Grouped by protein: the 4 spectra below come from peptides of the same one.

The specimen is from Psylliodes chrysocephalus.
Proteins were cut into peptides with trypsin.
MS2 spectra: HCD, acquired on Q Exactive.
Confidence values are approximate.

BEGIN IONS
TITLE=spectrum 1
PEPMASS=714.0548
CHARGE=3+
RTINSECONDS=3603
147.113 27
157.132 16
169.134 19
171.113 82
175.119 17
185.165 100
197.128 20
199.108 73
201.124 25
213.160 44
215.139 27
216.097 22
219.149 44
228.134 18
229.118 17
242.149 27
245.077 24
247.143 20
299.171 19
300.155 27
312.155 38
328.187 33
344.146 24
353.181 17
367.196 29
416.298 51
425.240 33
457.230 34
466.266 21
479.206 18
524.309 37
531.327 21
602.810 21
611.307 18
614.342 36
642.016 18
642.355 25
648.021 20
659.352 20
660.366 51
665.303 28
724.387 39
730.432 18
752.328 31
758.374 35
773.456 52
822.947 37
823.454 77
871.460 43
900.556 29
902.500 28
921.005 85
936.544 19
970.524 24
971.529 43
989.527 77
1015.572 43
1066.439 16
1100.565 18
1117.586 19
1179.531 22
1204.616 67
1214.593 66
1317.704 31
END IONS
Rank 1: TPTPVDIVISQSEIEDLRK (0.99)
Interpreted peaks:
mz,ion
147.11,y1
169.13,int(PV-CO)
171.11,a2
185.17,int(IV-CO)
197.13,int(PV)
199.11,b2
201.12,int(IS)
213.16,int(IV)
216.10,int(SQ)
229.12,int(DI)
245.08,int(ED)
300.16,b3
312.16,int(PVD)
328.19,int(VDI)
416.30,y3
425.24,int(PVDI)
524.31,int(PVDIV)
531.33,y4
602.81,y10^2
611.31,b6
614.34,y16^3
642.36,y5-H2O
648.02,y17^3
659.35,y11^2
660.37,y5
724.39,b7
773.46,y6
822.95,y14^2
823.45,b8
902.50,y7
921.01,y16^2
936.54,b9
971.53,y17^2
989.53,y8
1100.57,y9-NH3
1117.59,y9
1204.62,y10
1317.70,y11

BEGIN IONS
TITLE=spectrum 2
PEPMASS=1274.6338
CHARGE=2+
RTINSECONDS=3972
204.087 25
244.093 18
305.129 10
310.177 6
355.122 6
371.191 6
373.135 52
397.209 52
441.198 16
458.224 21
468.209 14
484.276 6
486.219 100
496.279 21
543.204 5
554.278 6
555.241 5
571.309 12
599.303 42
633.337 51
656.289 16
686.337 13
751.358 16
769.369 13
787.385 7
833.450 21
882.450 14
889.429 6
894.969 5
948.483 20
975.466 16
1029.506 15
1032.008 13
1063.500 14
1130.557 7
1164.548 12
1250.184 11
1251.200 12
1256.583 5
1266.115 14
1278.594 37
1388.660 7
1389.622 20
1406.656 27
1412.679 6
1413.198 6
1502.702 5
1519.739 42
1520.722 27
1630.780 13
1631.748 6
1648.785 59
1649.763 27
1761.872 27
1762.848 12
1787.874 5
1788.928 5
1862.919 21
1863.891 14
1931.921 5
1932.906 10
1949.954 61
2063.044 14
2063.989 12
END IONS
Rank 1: DGAELISTLELQNTDDSIHVSYK (0.90)
Interpreted peaks:
mz,ion
244.09,b3
310.18,y2
355.12,b4-H2O
371.19,int(ELQ)
373.14,b4
397.21,y3
458.22,a5
468.21,b5-H2O
484.28,int(LELQ)
486.22,b5
496.28,y4
571.31,a6
599.30,b6
633.34,y5
686.34,b7
751.36,y13-H2O^2
769.37,b8-H2O
787.39,b8
833.45,y7
882.45,b9-H2O
948.48,y8
975.47,y17^2
1029.51,b10
1032.01,y18^2
1063.50,y9
1164.55,y10
1266.12,p-NH3^2
1278.59,y11
1388.66,y12-H2O
1389.62,y12-NH3
1406.66,y12
1502.70,y13-NH3
1519.74,y13
1630.78,y14-H2O
1631.75,y14-NH3
1648.79,y14
1761.87,y15
1862.92,y16
1931.92,y17-H2O
1932.91,y17-NH3
1949.95,y17
2063.04,y18

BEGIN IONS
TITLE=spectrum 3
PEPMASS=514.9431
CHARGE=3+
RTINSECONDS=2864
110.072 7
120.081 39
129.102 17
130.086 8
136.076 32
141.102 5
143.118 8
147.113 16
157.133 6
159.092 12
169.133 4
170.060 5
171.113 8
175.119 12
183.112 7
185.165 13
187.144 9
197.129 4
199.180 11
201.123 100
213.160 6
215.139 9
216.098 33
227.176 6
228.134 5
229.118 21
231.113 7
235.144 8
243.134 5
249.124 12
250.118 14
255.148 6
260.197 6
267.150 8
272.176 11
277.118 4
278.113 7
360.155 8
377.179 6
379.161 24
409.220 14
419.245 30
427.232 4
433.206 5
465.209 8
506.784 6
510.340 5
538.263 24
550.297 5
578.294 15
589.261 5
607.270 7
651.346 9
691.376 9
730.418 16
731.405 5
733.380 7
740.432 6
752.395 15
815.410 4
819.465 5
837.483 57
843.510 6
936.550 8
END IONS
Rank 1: DLTNYVPTEHILK (0.99)
Interpreted peaks:
mz,ion
110.07,imm H
129.10,y1-H2O
130.09,y1-NH3
136.08,imm Y
147.11,y1
187.14,y3^2
201.12,a2
229.12,b2
260.20,y2
377.18,int(NYV)
379.16,int(TNY)
419.25,y7^2
465.21,int(PTEH)
510.34,y4
578.29,int(PTEHI)
589.26,b5-H2O
607.27,b5
691.38,int(PTEHIL)
740.43,y6
819.47,y7-H2O
837.48,y7
936.55,y8

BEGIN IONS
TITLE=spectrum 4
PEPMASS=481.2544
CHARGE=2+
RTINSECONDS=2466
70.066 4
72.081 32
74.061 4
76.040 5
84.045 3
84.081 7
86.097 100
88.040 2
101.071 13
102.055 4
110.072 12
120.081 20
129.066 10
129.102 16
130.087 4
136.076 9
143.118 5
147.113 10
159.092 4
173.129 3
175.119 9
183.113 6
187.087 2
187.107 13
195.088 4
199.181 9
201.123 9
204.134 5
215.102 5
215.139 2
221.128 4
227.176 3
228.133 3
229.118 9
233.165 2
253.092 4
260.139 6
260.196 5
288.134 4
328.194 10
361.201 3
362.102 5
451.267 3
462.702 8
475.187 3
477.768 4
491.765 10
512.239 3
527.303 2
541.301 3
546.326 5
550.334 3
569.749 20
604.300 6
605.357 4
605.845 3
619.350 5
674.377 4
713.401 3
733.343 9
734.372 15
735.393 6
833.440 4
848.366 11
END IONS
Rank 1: GAVDMDILK (0.99)
Interpreted peaks:
mz,ion
72.08,imm V
84.08,imm K-NH3
86.10,imm L/I
88.04,imm D
101.07,a2
129.07,b2
129.10,y1-H2O
130.09,y1-NH3
147.11,y1
228.13,b3
260.20,y2
362.10,int(DMD)
475.19,int(DMDI)
619.35,y5
734.37,y6
833.44,y7

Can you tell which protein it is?
Motile sperm domain-containing protein 2 (PSYICH_LOCUS6164, A0A9P0CT26).

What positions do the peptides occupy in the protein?
TPTPVDIVISQSEIEDLRK (4-22), GAVDMDILK (122-130), DLTNYVPTEHILK (221-233), DGAELISTLELQNTDDSIHVSYK (307-329).

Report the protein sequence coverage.
In residues: 64 of 502, or 13%.